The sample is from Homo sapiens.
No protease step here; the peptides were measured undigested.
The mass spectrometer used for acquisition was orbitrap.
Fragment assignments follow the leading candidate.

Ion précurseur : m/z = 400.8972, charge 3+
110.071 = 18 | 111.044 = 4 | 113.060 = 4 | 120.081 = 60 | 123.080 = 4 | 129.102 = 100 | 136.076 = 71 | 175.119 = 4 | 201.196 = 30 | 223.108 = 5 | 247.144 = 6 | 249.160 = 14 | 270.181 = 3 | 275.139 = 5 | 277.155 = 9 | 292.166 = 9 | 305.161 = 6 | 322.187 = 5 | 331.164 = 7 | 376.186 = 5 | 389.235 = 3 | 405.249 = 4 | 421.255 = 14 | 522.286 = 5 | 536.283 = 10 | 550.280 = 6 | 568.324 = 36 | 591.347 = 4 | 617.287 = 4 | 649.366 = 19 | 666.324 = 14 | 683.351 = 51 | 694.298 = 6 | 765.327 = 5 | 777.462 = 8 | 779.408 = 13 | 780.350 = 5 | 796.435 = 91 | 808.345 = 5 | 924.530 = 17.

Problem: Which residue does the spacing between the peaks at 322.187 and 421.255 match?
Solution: The peaks are 99.068 apart, matching valine (V) with residue mass 99.068.

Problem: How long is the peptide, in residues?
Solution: 9 residues in total.

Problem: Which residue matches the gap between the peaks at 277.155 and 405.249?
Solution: Taking the difference yields 128.094, in agreement with lysine (K), residue mass 128.095.

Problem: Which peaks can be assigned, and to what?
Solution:
  120.081 immonium F
  136.076 immonium Y
  247.144 int. FV
  249.160 a2+
  277.155 b2+
  292.166 int. YK
  305.161 y2-NH3+
  322.187 y2+
  376.186 int. IDF
  405.249 b3+
  421.255 y3+
  568.324 y4+
  666.324 y5-NH3+
  683.351 y5+
  779.408 y6-NH3+
  796.435 y6+
  924.530 y7+

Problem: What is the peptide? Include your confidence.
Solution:
1. IYKIDFVRF	99%